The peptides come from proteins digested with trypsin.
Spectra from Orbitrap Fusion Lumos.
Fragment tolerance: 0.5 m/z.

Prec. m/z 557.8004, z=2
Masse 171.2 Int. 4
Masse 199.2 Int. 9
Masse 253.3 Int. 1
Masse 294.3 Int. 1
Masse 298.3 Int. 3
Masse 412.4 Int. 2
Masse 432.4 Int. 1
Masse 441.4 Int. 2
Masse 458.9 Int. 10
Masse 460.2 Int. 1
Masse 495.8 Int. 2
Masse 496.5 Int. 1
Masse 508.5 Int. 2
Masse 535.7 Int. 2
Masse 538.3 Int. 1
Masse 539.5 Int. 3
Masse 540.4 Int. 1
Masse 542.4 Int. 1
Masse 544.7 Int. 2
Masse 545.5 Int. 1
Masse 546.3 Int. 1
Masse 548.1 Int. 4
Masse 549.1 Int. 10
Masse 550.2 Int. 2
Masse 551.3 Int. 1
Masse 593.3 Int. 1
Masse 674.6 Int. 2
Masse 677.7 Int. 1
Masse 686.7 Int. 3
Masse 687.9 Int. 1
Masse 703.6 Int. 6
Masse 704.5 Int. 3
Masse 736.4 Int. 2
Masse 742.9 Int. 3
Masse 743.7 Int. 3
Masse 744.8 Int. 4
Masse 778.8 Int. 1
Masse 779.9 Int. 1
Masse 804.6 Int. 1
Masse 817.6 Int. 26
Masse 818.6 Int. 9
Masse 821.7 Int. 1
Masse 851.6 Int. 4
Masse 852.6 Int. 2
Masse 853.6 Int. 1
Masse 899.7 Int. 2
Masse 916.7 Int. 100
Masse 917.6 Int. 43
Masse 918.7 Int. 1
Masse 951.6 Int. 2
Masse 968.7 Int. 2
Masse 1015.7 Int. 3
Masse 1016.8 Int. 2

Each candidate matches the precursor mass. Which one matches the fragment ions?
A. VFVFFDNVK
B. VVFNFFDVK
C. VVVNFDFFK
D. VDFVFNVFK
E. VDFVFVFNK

Choice C, VVVNFDFFK.

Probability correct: 99%
Fragment annotation: 916.7 = y7+ | 917.6 = y7+ iso1 | 817.6 = y6+ | 549.1 = precursor-H2O++ | 458.9 = y7++ | 818.6 = y6+ iso1 | 199.2 = b2+ | 703.6 = y5+ | 171.2 = a2+ | 1015.7 = y8+ | 704.5 = y5+ iso1 | 539.5 = y4-NH3+ | 298.3 = b3+ | 508.5 = y8++ | 968.7 = b8+ | 441.4 = y3+ | 674.6 = b6+ | 1016.8 = y8+ iso1